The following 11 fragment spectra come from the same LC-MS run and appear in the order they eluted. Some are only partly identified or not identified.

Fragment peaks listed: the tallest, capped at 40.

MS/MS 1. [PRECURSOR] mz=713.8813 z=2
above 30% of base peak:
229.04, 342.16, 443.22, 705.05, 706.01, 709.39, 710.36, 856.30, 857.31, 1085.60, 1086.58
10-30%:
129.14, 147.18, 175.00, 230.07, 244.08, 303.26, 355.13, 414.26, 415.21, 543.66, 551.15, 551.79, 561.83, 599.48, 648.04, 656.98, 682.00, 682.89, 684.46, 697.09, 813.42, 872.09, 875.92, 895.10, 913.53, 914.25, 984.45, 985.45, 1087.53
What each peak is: 175.00 y1, 709.39 y6, 355.13 y6^2, 856.30 y7, 984.45 y8, 1085.60 y9, 656.98 y11^2, 229.04 b2, 342.16 b3, 443.22 b4, 244.08 y2-H2O, 415.21 a4, 705.05 precursor-H2O^2, 857.31 y7 isotope, 1086.58 y9 isotope
Candidate sequences:
- NNITKFPNVHSR (0.99)
Calculated mass: 1425.7477 Da; Bonds covered: 7 of 11

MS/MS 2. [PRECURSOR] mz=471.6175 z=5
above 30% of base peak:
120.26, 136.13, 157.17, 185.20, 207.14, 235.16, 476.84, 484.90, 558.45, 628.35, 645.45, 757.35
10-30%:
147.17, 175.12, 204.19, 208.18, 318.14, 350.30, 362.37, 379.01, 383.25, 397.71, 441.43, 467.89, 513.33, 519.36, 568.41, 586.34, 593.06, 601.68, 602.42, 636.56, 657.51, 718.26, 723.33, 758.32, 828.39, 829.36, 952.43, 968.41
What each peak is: 147.17 y1, 204.19 y2, 586.34 y6, 723.33 y7, 362.37 y7^2, 397.71 y8^2, 441.43 y9^2, 968.41 y10, 484.90 y10^2, 558.45 y11^2, 601.68 y12^2, 645.45 y13^2, 235.16 b2, 350.30 b3, 952.43 b9, 476.84 b9^2, 207.14 a2, 120.26 Imm-F, 136.13 Imm-Y
Candidate sequences:
- YADSSGRNTLSSFSSAHMGGHGK (0.99)
Calculated mass: 2353.0506 Da; Bonds covered: 13 of 22

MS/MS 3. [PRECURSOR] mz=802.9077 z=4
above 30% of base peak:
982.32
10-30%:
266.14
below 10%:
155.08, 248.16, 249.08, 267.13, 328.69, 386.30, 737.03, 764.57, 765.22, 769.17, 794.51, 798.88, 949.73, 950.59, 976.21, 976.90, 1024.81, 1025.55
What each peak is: 949.73 y25^3, 982.32 y26^3, 1024.81 y27^3, 266.14 b2, 249.08 b2-NH3
Candidate sequences:
- HQPPPIRNLHQSNFSLSGAQIDDNNPRR (0.60)

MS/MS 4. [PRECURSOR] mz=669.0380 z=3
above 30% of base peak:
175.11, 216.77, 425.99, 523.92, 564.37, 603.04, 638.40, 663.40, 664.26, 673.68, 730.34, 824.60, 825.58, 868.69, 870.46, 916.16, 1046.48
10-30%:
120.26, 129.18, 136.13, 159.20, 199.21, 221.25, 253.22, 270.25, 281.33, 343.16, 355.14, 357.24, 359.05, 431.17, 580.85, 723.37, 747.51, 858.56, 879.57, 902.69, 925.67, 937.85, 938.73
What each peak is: 175.11 y1, 216.77 y3^2, 281.33 y4^2, 747.51 y6, 868.69 y15^2, 270.25 b2, 357.24 b3, 723.37 b7, 870.46 b8, 916.16 b16^2, 253.22 b2-NH3, 663.40 precursor-H2O^3, 120.26 Imm-F
Candidate sequences:
- LRSPGVLFLQFGEETRR (0.99)
Calculated mass: 2004.0905 Da; Bonds covered: 8 of 16

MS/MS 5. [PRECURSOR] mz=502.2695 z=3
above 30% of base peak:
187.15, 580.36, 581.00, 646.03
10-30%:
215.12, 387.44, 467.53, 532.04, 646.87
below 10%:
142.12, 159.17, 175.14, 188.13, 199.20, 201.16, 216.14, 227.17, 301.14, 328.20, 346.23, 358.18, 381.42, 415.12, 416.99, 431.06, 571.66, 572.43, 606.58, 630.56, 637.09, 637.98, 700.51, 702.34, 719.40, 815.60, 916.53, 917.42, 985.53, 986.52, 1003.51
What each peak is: 175.14 y1, 532.04 y8^2, 580.36 y9^2, 387.44 y9^3, 646.03 y10^2, 431.06 y10^3, 215.12 b2, 702.34 y5-NH3, 916.53 y7-NH3, 637.09 y10-H2O^2, 187.15 a2, 467.53 y7^2 or b8^2, 917.42 y7-NH3 isotope
Candidate sequences:
- DVMPETIFQIRR (0.99)
Calculated mass: 1503.7868 Da; Bonds covered: 4 of 11

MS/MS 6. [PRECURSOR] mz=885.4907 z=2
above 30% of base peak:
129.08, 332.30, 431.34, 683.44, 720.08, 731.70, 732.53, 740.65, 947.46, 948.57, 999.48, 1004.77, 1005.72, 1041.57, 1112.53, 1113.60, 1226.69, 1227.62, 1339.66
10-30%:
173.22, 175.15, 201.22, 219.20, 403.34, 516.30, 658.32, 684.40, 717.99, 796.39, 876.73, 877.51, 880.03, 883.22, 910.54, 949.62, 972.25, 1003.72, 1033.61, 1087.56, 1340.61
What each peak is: 175.15 y1, 683.44 y6, 796.39 y7, 910.54 y8, 1041.57 y9, 1112.53 y10, 1226.69 y11, 1339.66 y12, 720.08 y13^2, 219.20 b2, 332.30 b3, 431.34 b4, 658.32 b6, 1087.56 b10, 201.22 b2-H2O, 403.34 a4, 516.30 a5, 876.73 precursor-H2O^2, 684.40 y6 isotope, 1113.60 y10 isotope, 1227.62 y11 isotope, 1340.61 y12 isotope
Candidate sequences:
- FAIVLNAMNLPPDKAR (0.99)
Calculated mass: 1768.9658 Da; Bonds covered: 10 of 15

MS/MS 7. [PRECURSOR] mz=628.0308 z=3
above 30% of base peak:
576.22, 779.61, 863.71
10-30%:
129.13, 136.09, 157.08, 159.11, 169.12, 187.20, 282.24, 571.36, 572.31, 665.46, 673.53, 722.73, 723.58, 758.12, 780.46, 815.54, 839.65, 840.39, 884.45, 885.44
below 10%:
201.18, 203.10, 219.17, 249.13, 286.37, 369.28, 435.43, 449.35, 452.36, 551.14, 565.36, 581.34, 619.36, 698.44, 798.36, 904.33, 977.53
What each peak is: 581.34 y11^2, 673.53 y13^2, 449.35 y13^3, 722.73 y14^2, 779.61 y15^2, 863.71 y17^2, 576.22 y17^3, 157.08 b2, 201.18 y2-NH3, 129.13 a2 or y1-H2O
Candidate sequences:
- GVPALVALVASSQSVREAK (0.90)
Calculated mass: 1881.0684 Da; Bonds covered: 5 of 18

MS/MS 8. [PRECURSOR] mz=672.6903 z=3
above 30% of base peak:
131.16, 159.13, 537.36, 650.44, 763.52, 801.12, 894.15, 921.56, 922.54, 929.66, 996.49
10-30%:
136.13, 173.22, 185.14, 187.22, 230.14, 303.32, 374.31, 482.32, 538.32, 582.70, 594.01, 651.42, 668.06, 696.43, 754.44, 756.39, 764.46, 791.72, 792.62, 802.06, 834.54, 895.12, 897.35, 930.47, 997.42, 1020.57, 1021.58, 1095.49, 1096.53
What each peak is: 303.32 y3, 374.31 y4, 537.36 y5, 650.44 y6, 763.52 y7, 834.54 y8, 921.56 y9, 1020.57 y10, 801.12 y16^2, 894.15 y17^2, 929.66 y18^2, 230.14 b3, 897.35 b9, 996.49 b10, 1095.49 b11, 131.16 a2, 136.13 Imm-Y, 538.32 y5 isotope, 651.42 y6 isotope, 764.46 y7 isotope, 922.54 y9 isotope, 997.42 b10 isotope, 1021.58 y10 isotope, 1096.53 b11 isotope
Candidate sequences:
- SAAWGGHTEVVSALLYAGVK (0.99)
Calculated mass: 2015.0476 Da; Bonds covered: 12 of 19

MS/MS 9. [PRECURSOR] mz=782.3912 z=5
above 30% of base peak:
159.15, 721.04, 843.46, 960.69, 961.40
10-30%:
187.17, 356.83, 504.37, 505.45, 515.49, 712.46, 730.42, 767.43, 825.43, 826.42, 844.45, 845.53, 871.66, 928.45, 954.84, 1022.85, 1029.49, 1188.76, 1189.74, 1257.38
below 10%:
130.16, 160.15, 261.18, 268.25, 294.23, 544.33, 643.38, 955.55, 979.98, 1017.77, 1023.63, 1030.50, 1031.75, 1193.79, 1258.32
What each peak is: 504.37 y4, 845.53 y7, 1257.38 y21^2, 871.66 y22^3, 960.69 y25^3, 1022.85 y26^3, 544.33 b5, 643.38 b6, 730.42 b7, 843.46 b8, 1029.49 b9, 515.49 b9^2, 130.16 y1-NH3, 712.46 b7-H2O, 825.43 b8-H2O, 294.23 y2 or b3, 928.45 y24^3 or y8-H2O, 159.15 Imm-W, 505.45 y4 isotope, 826.42 b8-H2O isotope, 844.45 b8 isotope, 1030.50 b9 isotope
Candidate sequences:
- HGVSYVSLWPGLVQTEMVKEFMAKEDTPEDPLFK (0.90)
Calculated mass: 3906.9212 Da; Bonds covered: 9 of 33

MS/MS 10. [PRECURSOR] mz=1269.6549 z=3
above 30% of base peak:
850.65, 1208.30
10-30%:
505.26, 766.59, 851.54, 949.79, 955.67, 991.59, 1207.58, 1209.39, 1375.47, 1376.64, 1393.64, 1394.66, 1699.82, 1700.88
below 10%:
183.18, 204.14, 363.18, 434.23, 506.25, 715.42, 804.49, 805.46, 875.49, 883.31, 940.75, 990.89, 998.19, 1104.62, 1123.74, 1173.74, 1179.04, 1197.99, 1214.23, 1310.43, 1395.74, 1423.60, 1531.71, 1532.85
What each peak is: 804.49 y8, 875.49 y9, 1531.71 y15, 766.59 y15^2, 1699.82 y17, 850.65 y17^2, 955.67 y19^2, 990.89 y20^2, 1207.58 y25^2, 991.59 b8, 1104.62 b9, 1393.64 b12, 949.79 b18^2, 998.19 b19^2, 715.42 y7-H2O, 1173.74 b10-H2O, 940.75 b18-H2O^2, 1394.66 b12 isotope, 1532.85 y15 isotope, 1700.88 y17 isotope
Candidate sequences:
- KGEDLDFWLSTTPPPAAAPIPAPSTEELAASTITSPK (0.90)
Calculated mass: 3805.9302 Da; Bonds covered: 10 of 36

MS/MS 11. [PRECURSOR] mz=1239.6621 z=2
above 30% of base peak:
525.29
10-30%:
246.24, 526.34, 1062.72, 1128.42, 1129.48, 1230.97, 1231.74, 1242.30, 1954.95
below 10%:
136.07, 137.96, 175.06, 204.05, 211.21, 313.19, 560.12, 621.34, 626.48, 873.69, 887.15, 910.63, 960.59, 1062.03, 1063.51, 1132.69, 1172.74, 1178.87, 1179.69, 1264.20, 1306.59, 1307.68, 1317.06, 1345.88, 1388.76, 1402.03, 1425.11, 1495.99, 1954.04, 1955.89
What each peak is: 175.06 y1, 246.24 y2, 621.34 y5, 960.59 y8, 1172.74 y10, 1954.04 y16, 313.19 b3, 525.29 b5, 1306.59 b11, 1230.97 precursor-H2O^2, 526.34 b5 isotope, 1307.68 b11 isotope
Candidate sequences:
- GVRPDPLQQWELVPIEVFEAR (0.90)
Calculated mass: 2477.3067 Da; Bonds covered: 7 of 20

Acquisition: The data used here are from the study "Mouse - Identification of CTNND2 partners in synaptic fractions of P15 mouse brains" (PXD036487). Sample organism: Mus musculus. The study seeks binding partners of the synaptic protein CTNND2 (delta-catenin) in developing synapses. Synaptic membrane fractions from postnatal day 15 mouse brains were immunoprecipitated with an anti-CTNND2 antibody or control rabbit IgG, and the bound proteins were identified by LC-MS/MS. Conditions of this sample: strain: Swiss; material: brain synaptic membrane fraction; time: postnatal day 15. Cleaved with trypsin. Setup: Orbitrap Fusion, HCD. Fragment m/z values are accurate only to about 0.5.